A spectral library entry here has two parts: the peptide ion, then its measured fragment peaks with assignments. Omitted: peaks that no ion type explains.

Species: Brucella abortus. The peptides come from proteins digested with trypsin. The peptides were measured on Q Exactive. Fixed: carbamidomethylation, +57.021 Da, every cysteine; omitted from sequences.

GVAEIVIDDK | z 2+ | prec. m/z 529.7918
129.103 100.0 (a2), 130.087 4.1 (y1-NH3), 143.118 1.6 (internal VA-CO), 147.113 13.5 (y1), 171.114 1.4 (internal VA), 173.093 15.4 (internal AE-CO), 201.088 31.3 (internal AE), 213.161 9.9 (internal IV)
228.135 19.1 (b3), 262.141 34.1 (y2), 328.187 2.0 (internal VID), 329.183 2.0 (a4), 342.202 4.7 (internal EIV), 344.147 1.8 (internal IDD), 357.178 5.9 (b4), 359.157 1.9 (y3-H2O)
377.170 35.4 (y3), 413.240 12.4 (internal VAEI), 443.216 2.1 (internal VIDD), 472.242 1.6 (y4-H2O), 490.252 34.8 (y4), 571.311 1.7 (y5-H2O), 589.321 41.5 (y5), 702.405 34.2 (y6)
813.434 5.3 (y7-H2O), 831.447 18.2 (y7), 902.485 31.5 (y8)
Match probability: 99%

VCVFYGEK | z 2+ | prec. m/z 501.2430
120.081 18.1 (F immonium), 129.103 27.4 (y1-H2O), 130.087 12.6 (y1-NH3), 133.044 7.5 (C(cam) immonium), 136.076 5.7 (Y immonium), 147.113 27.7 (y1), 232.112 59.3 (a2), 247.145 13.0 (internal VF)
258.146 11.5 (y2-H2O), 260.107 82.4 (b2), 276.156 3.9 (y2), 283.144 14.6 (internal FY-CO), 311.139 12.5 (internal FY), 333.177 62.2 (y3), 359.177 4.9 (b3), 368.158 6.5 (internal FYG)
407.176 15.0 (internal CVF), 496.241 74.7 (y4), 643.310 97.1 (y5), 742.379 100.0 (y6), 885.384 4.1 (y7-NH3), 902.409 83.5 (y7)
Match probability: 99%

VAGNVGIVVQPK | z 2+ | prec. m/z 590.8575
129.103 8.6 (y1-H2O), 130.087 7.2 (y1-NH3), 143.118 36.7 (a2), 147.113 13.2 (y1), 171.116 46.1 (b2), 172.072 15.0 (internal GN), 186.125 7.1 (internal NV-CO), 213.160 2.6 (internal IV)
214.119 2.8 (internal NV), 228.135 15.7 (b3), 243.109 17.8 (internal AGN), 244.166 50.1 (y2), 270.182 26.4 (internal VGI), 271.141 8.0 (internal GNV), 314.183 19.5 (a4), 325.151 8.2 (b4-NH3)
327.204 7.5 (internal VVQ), 342.178 36.0 (b4), 354.215 15.0 (y3-H2O), 355.198 23.0 (y3-NH3), 369.251 19.3 (internal VGIV), 372.226 12.8 (y3), 384.227 2.6 (internal NVGI), 413.253 13.7 (a5)
424.219 11.0 (b5-NH3), 441.244 15.8 (b5), 471.294 22.3 (y4), 481.246 6.2 (b6-NH3), 570.362 33.4 (y5), 594.332 8.9 (b7-NH3), 683.442 14.6 (y6), 693.401 6.7 (b8-NH3)
740.468 100.0 (y7), 839.537 23.4 (y8), 953.585 3.0 (y9), 993.567 3.4 (y10-NH3), 1010.603 31.9 (y10), 1064.615 3.9 (y11-NH3), 1081.648 12.1 (y11)
Match probability: 99%

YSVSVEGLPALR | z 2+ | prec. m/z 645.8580
136.076 46.8 (Y immonium), 159.113 12.1 (internal SV-CO), 175.119 33.0 (y1), 187.108 14.1 (internal SV), 223.108 12.7 (a2), 229.119 8.4 (internal VE), 233.092 14.8 (b2-H2O), 251.102 29.7 (b2)
332.161 11.5 (b3-H2O), 419.196 9.9 (b4-H2O), 456.291 42.5 (y4), 626.398 58.0 (y6), 755.443 86.5 (y7), 854.514 50.5 (y8), 941.545 100.0 (y9), 1040.612 30.8 (y10)
Match probability: 99%